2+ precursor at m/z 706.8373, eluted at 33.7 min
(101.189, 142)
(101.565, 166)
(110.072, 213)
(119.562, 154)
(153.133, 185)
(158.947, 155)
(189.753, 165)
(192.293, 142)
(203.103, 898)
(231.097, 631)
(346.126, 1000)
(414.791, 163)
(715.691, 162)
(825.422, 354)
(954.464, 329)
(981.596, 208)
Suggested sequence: TEDLEATSEHFK[Label:13C(6)]
Confidence: high, 90%
Monoisotopic mass: 1411.6563 Da
Precursor mass error: +2.7 ppm
Cleavages seen: 5 of 11
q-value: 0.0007
Protein match: Vesicle-associated membrane protein 8 (Vamp8, O70404)
Organism: Mus musculus
Observed mass: 1411.660 Da
Peak assignments:
immonium H: 110.072
y1: 153.133
a2: 203.103
b2: 231.097
b3: 346.126
y7: 825.422
y8: 954.464

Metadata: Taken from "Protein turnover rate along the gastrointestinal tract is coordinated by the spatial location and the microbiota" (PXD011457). Sample source (organism): Mus musculus. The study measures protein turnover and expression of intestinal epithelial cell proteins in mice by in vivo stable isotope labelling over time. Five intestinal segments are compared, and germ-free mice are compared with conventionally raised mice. Enzymatic digestion was performed using trypsin. Spectra were acquired by HCD fragmentation.